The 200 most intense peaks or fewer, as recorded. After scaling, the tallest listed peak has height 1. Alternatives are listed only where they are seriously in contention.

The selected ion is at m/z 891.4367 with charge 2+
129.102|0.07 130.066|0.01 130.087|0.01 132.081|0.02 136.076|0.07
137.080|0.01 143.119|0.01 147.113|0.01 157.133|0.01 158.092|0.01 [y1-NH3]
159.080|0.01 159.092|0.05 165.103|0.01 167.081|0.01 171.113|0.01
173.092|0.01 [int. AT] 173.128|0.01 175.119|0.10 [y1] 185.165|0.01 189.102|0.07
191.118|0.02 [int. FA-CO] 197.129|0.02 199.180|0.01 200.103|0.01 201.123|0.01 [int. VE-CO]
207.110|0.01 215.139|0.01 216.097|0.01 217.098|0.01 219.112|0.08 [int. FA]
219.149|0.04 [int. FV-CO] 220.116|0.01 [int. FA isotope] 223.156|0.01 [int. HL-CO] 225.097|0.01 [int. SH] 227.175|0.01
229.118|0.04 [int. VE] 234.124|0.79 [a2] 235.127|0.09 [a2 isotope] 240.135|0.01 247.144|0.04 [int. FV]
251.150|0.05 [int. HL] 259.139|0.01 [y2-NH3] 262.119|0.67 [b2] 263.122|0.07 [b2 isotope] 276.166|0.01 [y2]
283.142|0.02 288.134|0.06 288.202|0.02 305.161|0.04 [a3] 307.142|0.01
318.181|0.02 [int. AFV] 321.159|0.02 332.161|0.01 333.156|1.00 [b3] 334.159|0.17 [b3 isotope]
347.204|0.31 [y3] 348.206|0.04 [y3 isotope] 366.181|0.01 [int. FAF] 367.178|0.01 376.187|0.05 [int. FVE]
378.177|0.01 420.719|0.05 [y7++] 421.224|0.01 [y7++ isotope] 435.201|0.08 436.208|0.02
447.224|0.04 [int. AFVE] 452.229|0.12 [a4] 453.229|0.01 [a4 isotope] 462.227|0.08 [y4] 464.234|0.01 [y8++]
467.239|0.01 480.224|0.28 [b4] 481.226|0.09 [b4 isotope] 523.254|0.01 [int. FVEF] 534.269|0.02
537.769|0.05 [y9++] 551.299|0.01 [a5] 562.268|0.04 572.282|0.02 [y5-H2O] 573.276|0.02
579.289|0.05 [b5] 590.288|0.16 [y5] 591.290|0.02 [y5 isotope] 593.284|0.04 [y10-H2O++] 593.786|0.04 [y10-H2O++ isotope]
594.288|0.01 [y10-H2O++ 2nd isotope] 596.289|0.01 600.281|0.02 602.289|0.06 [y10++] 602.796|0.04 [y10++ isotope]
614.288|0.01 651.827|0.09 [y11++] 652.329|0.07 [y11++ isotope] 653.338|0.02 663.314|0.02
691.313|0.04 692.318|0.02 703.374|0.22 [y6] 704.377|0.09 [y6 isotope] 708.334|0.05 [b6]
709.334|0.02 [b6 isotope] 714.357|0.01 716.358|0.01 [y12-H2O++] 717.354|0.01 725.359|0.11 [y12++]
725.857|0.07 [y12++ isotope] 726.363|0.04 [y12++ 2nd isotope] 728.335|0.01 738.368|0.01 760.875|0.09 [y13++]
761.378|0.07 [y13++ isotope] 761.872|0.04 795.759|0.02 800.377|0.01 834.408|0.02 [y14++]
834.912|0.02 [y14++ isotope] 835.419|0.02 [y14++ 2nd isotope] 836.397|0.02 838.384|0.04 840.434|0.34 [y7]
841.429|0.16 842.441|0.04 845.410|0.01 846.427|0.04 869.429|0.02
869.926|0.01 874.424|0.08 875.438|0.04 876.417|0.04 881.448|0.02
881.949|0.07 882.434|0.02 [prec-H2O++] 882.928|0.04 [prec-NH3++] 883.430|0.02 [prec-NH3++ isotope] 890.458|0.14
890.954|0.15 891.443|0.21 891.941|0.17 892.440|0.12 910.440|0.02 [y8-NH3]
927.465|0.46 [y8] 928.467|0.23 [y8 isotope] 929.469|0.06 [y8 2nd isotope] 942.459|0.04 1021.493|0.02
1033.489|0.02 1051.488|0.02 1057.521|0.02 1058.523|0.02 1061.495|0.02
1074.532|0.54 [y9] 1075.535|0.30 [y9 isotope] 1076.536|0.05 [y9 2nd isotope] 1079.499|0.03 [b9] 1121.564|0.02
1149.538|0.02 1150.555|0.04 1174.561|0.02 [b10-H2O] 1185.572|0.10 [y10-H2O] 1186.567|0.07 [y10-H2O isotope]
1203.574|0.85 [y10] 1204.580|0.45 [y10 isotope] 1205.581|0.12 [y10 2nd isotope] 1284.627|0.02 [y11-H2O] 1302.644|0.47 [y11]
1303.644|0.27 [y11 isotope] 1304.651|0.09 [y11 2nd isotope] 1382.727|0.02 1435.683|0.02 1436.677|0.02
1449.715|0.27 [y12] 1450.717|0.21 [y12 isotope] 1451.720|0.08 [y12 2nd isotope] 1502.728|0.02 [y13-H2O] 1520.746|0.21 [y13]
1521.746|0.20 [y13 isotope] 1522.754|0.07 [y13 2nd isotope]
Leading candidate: [Carbamidomethyl]-GFAFVEFSHLQDATR
Estimated confidence: 80%
Precursor neutral mass: 1780.859 Da

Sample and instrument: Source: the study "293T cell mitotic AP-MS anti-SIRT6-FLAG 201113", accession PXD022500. The origin of the sample is Homo sapiens. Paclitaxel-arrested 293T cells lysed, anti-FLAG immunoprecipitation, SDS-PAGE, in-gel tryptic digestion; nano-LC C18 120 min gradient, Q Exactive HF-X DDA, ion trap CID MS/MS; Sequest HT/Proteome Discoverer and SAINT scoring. Sample conditions: strain: HEK293T; material: cells; treatment: paclitaxel (mitotic arrest); time: mitosis; medium: DMEM with 10% fetal bovine serum; extract: anti-FLAG immunoprecipitation, in-gel digest. The peptides result from digestion with trypsin. Tandem mass spectra were obtained by HCD.